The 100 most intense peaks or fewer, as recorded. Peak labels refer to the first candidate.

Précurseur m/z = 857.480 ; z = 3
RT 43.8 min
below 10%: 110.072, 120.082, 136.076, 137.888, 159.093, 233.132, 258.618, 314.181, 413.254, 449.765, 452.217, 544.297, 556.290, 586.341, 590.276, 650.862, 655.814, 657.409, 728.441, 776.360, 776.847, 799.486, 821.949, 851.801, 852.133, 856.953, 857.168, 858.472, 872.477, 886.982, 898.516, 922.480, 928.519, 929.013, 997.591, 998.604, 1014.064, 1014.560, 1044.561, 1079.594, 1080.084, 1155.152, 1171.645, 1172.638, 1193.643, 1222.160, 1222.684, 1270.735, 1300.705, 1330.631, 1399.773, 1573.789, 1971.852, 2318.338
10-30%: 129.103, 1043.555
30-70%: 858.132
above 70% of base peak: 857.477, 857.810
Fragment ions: 657.409 -> y7; 728.441 -> y8 +A; 799.486 -> y9 +A; 928.519 -> y10 +E; 1043.555 -> y11 +D; 1171.645 -> y12 +K; 586.341 -> y12^2; 1270.735 -> y13 +V; 1573.789 -> y16 +SDT; 872.477 -> y18^2 +AV; 1014.064 -> y21^2 +GLL; 1079.594 -> y22^2 +M; 314.181 -> b4; 413.254 -> b5 +V; 544.297 -> b6 +M; 898.516 -> b10; 449.765 -> b10^2; 997.591 -> b11 +V; 1300.705 -> b14 +SDT; 650.862 -> b14^2; 1399.773 -> b15 +V; 821.949 -> b17^2 +KD; 851.801 -> precursor-17^3; 857.477 -> precursor^3; 852.133 -> precursor-17^3 M+1; 857.810 -> precursor^3 M+1; 1014.560 -> y21^2 M+1; 1044.561 -> y11 M+1; 1172.638 -> y12 M+1
Candidates:
1. KGGAVMGLLAVSDTVKDEAAAAVAGLR (prob. 0.99)
PTMs: none | Chemical formula: C110H192N32O36S | Theoretical neutral mass: 2569.3898 Da | Intensity explained: 68% | Bonds covered: 13 of 26 | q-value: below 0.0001 | From protein: P-type Zn(2+) transporter (C3Y92_13170, A0A4P6HM71) | Residues: 436-462 | Measured neutral mass: 2569.418 Da | Residues the ladder does not order: K1-A4, G7-L9, S12-T14, A21-R27

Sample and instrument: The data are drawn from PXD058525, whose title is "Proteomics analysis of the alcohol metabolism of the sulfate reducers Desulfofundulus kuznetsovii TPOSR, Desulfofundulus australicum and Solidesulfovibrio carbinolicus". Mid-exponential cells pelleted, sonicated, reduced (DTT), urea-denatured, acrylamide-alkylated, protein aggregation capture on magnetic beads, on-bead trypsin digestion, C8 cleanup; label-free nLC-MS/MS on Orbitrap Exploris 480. The sample: material: cells; genotype: wild type; treatment: electron donor: ethanol; dose: 20 mM; medium: sulfate basal medium with cobalt and vitamin B12; time: mid-exponential phase. Protein digestion was performed with trypsin. Which instrument and fragmentation? Orbitrap Exploris 480 and HCD.